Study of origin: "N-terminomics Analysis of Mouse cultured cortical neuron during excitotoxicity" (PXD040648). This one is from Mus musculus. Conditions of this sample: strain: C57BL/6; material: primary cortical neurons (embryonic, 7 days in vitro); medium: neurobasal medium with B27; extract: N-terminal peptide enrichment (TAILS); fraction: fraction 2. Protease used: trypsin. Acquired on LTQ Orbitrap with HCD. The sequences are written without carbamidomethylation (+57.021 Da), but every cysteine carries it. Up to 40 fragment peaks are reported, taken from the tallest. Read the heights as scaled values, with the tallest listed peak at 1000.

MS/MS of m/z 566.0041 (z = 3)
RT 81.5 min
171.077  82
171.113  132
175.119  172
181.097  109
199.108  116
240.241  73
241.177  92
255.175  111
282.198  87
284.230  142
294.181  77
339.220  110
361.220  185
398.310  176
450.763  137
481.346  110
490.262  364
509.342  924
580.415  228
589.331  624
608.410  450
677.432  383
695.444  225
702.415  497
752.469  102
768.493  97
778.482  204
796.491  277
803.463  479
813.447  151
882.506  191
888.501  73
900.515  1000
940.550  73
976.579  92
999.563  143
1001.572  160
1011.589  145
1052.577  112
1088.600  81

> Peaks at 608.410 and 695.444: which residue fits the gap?
The gap amounts to 87.034; the matching residue is serine (S) at residue mass 87.032.

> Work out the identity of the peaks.
| m/z | ion |
|---|---|
| 175.12 | y1 +R |
| 361.22 | y3 +VS |
| 490.26 | y4 +E |
| 589.33 | y5 +V |
| 702.42 | y6 +L |
| 803.46 | y7 +T |
| 900.52 | y8 +P |
| 450.76 | y8++ |
| 1001.57 | y9 +T |
| 1088.60 | y10 +S |
| 284.23 | b2 +(me2)-K(me2)V |
| 509.34 | b4 +PQ |
| 255.18 | b4++ |
| 608.41 | b5 +V |
| 695.44 | b6 +S |
| 796.49 | b7 +T |
| 882.51 | y8-H2O |
| 677.43 | b6-H2O |
| 339.22 | b6-H2O++ |
| 778.48 | b7-H2O |
| 976.58 | b9-H2O |
| 580.42 | a5 |
| 768.49 | a7 |
| 171.11 | int TP-CO |
| 181.10 | int TP-H2O |
| 199.11 | int TP |

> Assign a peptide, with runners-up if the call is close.
(me2)-K(me2)VPQVSTPTLVEVSR
Conf.: 90%

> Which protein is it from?
Albumin (ALB, P02769, Bos taurus), residues 437 to 451; number of other genes with the same peptide: 1.

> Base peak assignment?
The peak at m/z 900.515 is assigned to y8, which represents the last 8 residues (PTLVEVSR), charge 1+.

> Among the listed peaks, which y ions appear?
y1, y3, y4, y5, y6, y7, y8, y9 and y10.